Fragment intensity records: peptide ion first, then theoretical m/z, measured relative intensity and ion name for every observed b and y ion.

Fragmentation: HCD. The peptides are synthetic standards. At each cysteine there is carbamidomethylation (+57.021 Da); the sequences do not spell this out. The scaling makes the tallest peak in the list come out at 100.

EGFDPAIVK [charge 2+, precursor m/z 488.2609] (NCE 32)
147.113   100.0 (y1)
187.071   16.3 (b2)
246.181   27.7 (y2)
264.181   12.5 (y5²⁺)
321.695   2.1 (y6²⁺)
334.140   1.4 (b3)
359.265   6.7 (y3)
395.229   7.0 (y7²⁺)
430.302   7.1 (y4)
527.355   72.9 (y5)
642.382   19.8 (y6)
789.451   5.5 (y7)
829.409   4.8 (b8)
846.472   4.0 (y8)

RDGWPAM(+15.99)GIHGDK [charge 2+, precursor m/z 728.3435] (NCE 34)
147.113   65.8 (y1)
272.135   28.4 (b2)
319.161   66.9 (y3)
415.684   9.1 (b7²⁺)
456.220   100.0 (y4)
515.236   38.0 (b4)
569.267   22.1 (b10²⁺)
569.304   18.8 (y5)
655.291   31.0 (b12²⁺)
683.326   33.6 (b6)
830.361   16.8 (b7)
887.383   18.2 (b8)
941.451   17.5 (y9)
1000.467   47.8 (b9)
1137.526   25.0 (b10)
1184.552   14.9 (y11)

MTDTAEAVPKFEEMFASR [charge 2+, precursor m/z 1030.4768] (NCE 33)
175.119   63.7 (y1)
262.151   30.6 (y2)
333.188   24.9 (y3)
480.257   37.7 (y4)
611.297   58.7 (y5)
740.340   62.1 (y6)
869.382   60.6 (y7)
1016.451   100.0 (y8)

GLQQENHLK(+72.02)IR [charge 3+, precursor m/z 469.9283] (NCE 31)
144.605   1.3 (y2²⁺)
171.113   92.7 (b2)
175.119   100.0 (y1)
244.663   0.9 (y3²⁺)
288.203   64.8 (y2)
299.171   25.1 (b3)
369.735   32.6 (y5²⁺)
426.756   17.7 (y6²⁺)
460.733   10.0 (b8²⁺)
488.319   88.0 (y3)
491.277   17.5 (y7²⁺)
555.307   35.3 (y8²⁺)
560.791   4.3 (b9²⁺)
601.403   92.8 (y4)
617.333   0.6 (b10²⁺)
619.336   55.3 (y9²⁺)
738.462   23.4 (y5)
807.374   1.9 (b7)
852.505   27.7 (y6)
981.548   22.1 (y7)
1109.606   6.7 (y8)
1120.575   0.5 (b9)

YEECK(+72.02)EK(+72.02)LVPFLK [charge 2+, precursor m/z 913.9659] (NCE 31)
147.113   17.1 (y1)
260.197   15.3 (y2)
293.113   20.1 (b2)
407.265   2.8 (y3)
422.156   9.5 (b3)
504.318   100.0 (y4)
603.386   17.2 (y5)
623.376   1.9 (y9²⁺)
710.837   0.5 (b10²⁺)
716.471   3.8 (y6)
832.434   0.9 (y12²⁺)
911.345   0.5 (b6)
916.587   8.3 (y7)
1045.629   11.7 (y8)
1245.745   4.0 (y9)
1567.735   0.2 (b11)

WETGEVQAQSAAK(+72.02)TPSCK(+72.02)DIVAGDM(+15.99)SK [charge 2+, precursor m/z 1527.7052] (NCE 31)
147.113   7.4 (y1)
234.145   9.7 (y2)
381.180   50.0 (y3)
417.177   2.2 (b3)
474.198   5.8 (b4)
496.207   9.5 (y4)
553.229   75.6 (y5)
603.241   46.9 (b5)
624.266   100.0 (y6)
723.334   63.5 (y7)
830.368   22.1 (b7)
836.418   22.6 (y8)
872.413   12.8 (b16²⁺)
901.405   43.4 (b8)
951.445   3.8 (y9)
1029.464   3.3 (b9)
1116.496   30.2 (b10)
1187.533   2.0 (b11)
1258.570   26.1 (b12)
1291.110   5.1 (y23²⁺)
1458.686   11.8 (b13)
1559.734   17.8 (b14)

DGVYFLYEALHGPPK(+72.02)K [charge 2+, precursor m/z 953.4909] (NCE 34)
147.113   16.3 (y1)
173.056   6.1 (b2)
272.124   100.0 (b3)
347.229   11.2 (y2)
435.187   30.6 (b4)
444.282   26.0 (y3)
541.334   87.1 (y4)
582.256   17.7 (b5)
598.356   93.3 (y5)
606.325   9.4 (y10²⁺)
662.867   8.8 (y11²⁺)
695.340   10.3 (b6)
735.415   51.6 (y6)
817.932   8.7 (y13²⁺)
848.499   16.7 (y7)
919.536   28.0 (y8)
1048.579   28.6 (y9)
1058.483   6.4 (b9)
1211.642   69.6 (y10)
1324.726   47.7 (y11)
1365.647   6.3 (b12)
1471.794   30.1 (y12)
1634.858   12.3 (y13)

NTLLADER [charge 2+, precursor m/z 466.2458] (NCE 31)
175.119   48.2 (y1)
216.098   50.4 (b2)
304.162   78.8 (y2)
329.182   23.6 (b3)
358.701   0.9 (y6²⁺)
409.224   3.4 (y7²⁺)
419.188   9.1 (y3)
490.226   60.3 (y4)
603.310   100.0 (y5)
628.330   0.4 (b6)
716.394   69.9 (y6)
817.441   4.3 (y7)